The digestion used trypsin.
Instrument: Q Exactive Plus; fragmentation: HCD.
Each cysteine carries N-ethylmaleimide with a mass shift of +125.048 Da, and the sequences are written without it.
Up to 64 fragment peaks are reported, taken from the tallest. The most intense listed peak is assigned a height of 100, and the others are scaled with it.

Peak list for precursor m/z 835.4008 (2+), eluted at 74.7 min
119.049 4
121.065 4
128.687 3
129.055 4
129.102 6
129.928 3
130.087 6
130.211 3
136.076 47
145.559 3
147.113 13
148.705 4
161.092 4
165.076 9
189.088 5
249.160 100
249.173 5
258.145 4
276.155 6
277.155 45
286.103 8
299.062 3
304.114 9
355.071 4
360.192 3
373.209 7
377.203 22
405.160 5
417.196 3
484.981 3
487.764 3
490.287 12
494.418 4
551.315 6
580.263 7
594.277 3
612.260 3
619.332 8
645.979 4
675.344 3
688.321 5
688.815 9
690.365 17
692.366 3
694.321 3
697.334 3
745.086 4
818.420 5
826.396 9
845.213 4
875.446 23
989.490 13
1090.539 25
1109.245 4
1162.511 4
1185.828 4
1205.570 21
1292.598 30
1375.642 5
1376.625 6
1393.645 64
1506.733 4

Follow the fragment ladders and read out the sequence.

The neutral mass is 1668.787 Da for the 2+ precursor at m/z 835.4008.

y series, C-terminal residue first, counted from water plus a proton (19.018):
y1 147.113: +128.095 = K
y2 276.155: +129.042 = E
y3 377.203: +101.048 = T
y4 490.287: +113.084 = L/I
y5 619.332: +129.045 = E
y6 690.365: +71.033 = A
y7 818.420: +128.055 = Q
y8 875.446: +57.026 = G
y9 989.490: +114.044 = N
y10 1090.539: +101.049 = T
y11 1205.570: +115.031 = D
y12 1292.598: +87.028 = S
y13 1393.645: +101.047 = T
y14 1506.733: +113.088 = L/I
Taking the last y ion from MH+ leaves 163.06 = Y

b ions in order from the N-terminus, measured from a proton (1.007):
b2 277.155: +276.148 = a gap that may be L/I + Y (this step gives no order)
b(n) 580.263: +303.108 = a gap, left open

The peptide matched here is YITSDTNGQAEITEK; its mass is calculated as 1668.784 Da. These steps cannot tell L from I.

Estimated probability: 0.99
Fragment assignments: y1-H2O (129.102), y1-NH3 (130.087), imm Y (136.076), y1 (147.113), int TS-CO (161.092), int TS (189.088), a2 (249.160), y2-H2O (258.145), y2 (276.155), b2 (277.155), int TSD-H2O (286.103), int TSD (304.114), b3-H2O (360.192), y3 (377.203), int TSDT (405.160), int ITSD (417.196), y4 (490.287), b5 (580.263), y11-H2O 2+ (594.277), y5 (619.332), y13-H2O 2+ (688.321), y13-NH3 2+ (688.815), y6 (690.365), y7 (818.420), prec-H2O 2+ (826.396), y8 (875.446), y9 (989.490), y10 (1090.539), b11-H2O (1162.511), y11 (1205.570), y12 (1292.598), y13-H2O (1375.642), b13-H2O (1376.625), y13 (1393.645), y14 (1506.733)